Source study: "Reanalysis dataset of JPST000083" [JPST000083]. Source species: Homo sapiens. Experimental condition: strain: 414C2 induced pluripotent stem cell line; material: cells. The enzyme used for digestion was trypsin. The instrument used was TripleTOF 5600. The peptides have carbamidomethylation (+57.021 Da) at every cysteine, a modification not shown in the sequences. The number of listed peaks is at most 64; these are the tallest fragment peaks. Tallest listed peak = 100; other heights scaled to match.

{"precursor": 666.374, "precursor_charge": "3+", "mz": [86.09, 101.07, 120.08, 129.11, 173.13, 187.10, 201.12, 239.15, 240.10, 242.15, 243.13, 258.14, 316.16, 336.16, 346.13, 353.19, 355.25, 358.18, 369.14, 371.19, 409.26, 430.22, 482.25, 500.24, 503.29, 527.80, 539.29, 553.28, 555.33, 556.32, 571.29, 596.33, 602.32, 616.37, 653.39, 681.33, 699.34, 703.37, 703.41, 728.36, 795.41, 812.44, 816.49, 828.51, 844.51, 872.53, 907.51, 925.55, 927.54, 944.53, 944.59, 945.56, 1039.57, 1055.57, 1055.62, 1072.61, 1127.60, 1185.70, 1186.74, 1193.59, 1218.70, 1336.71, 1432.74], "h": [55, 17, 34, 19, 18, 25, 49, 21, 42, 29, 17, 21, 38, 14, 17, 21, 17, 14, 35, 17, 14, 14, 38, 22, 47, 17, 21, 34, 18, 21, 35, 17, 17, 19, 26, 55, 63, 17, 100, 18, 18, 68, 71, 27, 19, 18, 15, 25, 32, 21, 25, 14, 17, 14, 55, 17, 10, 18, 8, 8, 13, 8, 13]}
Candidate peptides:
- EQELQALIQQLSIDLQK: 99%
Modifications: none
Formula: C87H149N23O30
Calculated mass: 1996.0841 Da
Share of listed intensity explained: 45%
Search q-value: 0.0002
Protein match: Golgin subfamily A member 1 (GOLGA1, Q92805)
Protein's organism: Homo sapiens
Measured neutral mass: 1996.100 Da
Residues whose order the peaks leave open: E1-L4, Q5-A6, D14-K17
Assignments:
ion	m/z
y4	503.29
y5	616.37
y6	703.41
y7	816.49
y8	944.53
y9	1072.61
y10	1185.70
b4	500.24
b6	699.34
y2-NH3	258.14
y8-NH3	927.54
y9-NH3	1055.57
y9-H2O++	527.80
y16-H2O++	925.55
b2-H2O	240.10
b3-H2O	369.14
b6-H2O	681.33
b7-NH3	795.41
b8-H2O	907.51
SID internal	316.16
immonium L/I	86.09